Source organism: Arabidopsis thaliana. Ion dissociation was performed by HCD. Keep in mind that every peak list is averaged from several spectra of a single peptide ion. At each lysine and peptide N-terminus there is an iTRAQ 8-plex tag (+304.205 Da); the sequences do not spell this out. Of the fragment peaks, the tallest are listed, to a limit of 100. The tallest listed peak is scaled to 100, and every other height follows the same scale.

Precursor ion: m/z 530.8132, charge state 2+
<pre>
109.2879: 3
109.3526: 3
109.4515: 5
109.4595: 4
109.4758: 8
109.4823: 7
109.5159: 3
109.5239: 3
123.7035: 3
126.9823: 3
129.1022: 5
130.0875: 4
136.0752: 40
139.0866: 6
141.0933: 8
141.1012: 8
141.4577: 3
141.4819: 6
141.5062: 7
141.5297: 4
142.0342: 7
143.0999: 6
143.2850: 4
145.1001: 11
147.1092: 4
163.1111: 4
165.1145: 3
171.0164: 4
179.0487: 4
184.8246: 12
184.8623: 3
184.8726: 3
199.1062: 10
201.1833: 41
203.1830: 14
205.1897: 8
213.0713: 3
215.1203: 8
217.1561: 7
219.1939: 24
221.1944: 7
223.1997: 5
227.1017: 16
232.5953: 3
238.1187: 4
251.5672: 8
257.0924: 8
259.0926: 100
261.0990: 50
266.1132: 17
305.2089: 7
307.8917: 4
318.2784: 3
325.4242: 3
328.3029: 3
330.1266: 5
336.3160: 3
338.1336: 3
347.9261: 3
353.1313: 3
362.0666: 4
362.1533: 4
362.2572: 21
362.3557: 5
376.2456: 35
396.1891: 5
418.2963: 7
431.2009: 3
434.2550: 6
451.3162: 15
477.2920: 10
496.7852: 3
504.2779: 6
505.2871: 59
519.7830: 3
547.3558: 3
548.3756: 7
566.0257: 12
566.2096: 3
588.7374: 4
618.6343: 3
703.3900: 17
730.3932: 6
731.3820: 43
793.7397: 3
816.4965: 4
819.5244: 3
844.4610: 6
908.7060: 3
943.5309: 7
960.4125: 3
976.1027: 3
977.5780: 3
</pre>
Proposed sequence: AEPELVV
Estimated probability: 0.99
Close rivals: none found
Modified residues: only the fixed ones | Calculated mass: 1059.6119 Da | Cleavages seen: 5 of 6 | From protein: Uroporphyrinogen decarboxylase 1, chloroplastic (HEME1, Q93ZB6) | Organism: Arabidopsis thaliana | Order taken from the database: P3-E4
What each peak is: 505.29 = b(2)+, 731.38 = b(4)+, 376.25 = b(1)+, 703.39 = a(4)+, 477.29 = a(2)+, 943.53 = b(6)+, 305.21 = whole tag, 844.46 = b(5)+